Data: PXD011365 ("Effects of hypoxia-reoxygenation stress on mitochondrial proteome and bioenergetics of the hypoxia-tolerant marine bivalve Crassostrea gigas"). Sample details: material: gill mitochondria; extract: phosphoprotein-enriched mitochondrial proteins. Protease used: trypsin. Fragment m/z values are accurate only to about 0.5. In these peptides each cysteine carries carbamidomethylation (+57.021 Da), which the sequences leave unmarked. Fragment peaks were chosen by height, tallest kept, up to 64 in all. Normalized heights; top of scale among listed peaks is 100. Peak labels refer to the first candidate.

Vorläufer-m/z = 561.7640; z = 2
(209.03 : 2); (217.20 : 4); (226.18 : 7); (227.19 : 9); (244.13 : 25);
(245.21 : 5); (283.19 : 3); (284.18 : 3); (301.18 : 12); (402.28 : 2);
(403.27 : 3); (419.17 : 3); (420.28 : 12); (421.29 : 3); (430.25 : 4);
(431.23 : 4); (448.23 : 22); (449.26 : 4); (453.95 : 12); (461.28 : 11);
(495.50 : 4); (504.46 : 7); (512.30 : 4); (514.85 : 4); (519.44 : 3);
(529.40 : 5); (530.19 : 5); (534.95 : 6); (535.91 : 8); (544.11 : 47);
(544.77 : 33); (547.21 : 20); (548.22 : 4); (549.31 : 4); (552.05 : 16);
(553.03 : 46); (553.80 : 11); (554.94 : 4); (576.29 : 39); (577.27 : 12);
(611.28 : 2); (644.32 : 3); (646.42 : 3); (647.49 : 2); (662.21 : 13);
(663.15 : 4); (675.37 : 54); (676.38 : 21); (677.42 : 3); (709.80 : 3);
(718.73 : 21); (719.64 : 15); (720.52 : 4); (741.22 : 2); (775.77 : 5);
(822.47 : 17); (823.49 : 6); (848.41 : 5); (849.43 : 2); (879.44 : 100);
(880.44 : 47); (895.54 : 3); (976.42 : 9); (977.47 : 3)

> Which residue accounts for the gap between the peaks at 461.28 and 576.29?
Observed difference: 115.01. Matching residue: aspartate (D). Residue mass: 115.03.

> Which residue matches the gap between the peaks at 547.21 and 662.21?
The step is 115.00; aspartate (D) has residue mass 115.03 and matches it.

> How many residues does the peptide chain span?
A total of 9 residues.

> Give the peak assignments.
y3 +WQK 461.28, y4 +D 576.29, y5 +V 675.37, y6 +F 822.47, y7 +G 879.44, b2 +DQ 244.13, b3 +G 301.18, b4 +F 448.23, b5 +V 547.21, b6 +D 662.21, b7 +W 848.41, b8 +Q 976.42, b2-H2O 226.18, b2-NH3 227.19, b3-H2O 283.19, b4-H2O 430.25, b6-H2O 644.32, precursor-H2O²⁺ 553.03, b4 iso1 449.26, b5 iso1 548.22, y4 iso1 577.27, b6 iso1 663.15, y5 iso1 676.38, y6 iso1 823.49, b7 iso1 849.43, y7 iso1 880.44, b8 iso1 977.47

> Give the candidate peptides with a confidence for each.
* DQGFVDWQK 99%

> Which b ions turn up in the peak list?
b2, b3, b4, b5, b6, b7 and b8.

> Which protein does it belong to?
Natterin-3 (A0A8W8MXF1), residues 100 to 108; number of other genes with the same peptide: 2.